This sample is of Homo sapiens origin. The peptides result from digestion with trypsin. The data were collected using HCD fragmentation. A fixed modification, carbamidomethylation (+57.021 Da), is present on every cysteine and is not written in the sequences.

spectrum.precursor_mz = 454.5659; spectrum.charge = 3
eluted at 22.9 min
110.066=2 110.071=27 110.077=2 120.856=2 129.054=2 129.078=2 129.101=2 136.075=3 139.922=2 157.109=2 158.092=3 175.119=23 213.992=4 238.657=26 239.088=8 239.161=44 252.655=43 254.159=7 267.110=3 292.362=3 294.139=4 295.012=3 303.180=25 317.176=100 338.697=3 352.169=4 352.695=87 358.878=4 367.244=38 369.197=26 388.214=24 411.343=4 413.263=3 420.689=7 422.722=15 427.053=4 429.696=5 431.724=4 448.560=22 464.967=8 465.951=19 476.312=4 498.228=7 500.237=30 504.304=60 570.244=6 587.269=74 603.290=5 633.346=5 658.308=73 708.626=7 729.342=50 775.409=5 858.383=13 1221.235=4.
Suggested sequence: RPLHEAASMGHR - 99%
Modified residues: none
Elemental formula: C56H92N22O16S
Calculated mass: 1360.6782 Da
Explained intensity: 80%
Protein: Ankyrin repeat domain-containing protein 16 (ANKRD16, Q6P6B7)
Species: Homo sapiens
Peak labels:
ion	m/z
Imm-H	110.07
y1-H2O	157.11
y1-NH3	158.09
y1	175.12
b4(2+)	252.66
b2	254.16
int(HE)	267.11
y5(2+)	294.14
b5(2+)	317.18
y3-NH3	352.17
b6(2+)	352.70
b3	367.24
y3	369.20
b7(2+)	388.21
y8-H2O(2+)	420.69
b8-H2O(2+)	422.72
y8(2+)	429.70
b8(2+)	431.72
prec-H2O(3+)	448.56
a4	476.31
y9(2+)	498.23
y4	500.24
b4	504.30
y5-NH3	570.24
y5	587.27
y11(2+)	603.29
b5	633.35
y6	658.31
y7	729.34
b7	775.41
y8	858.38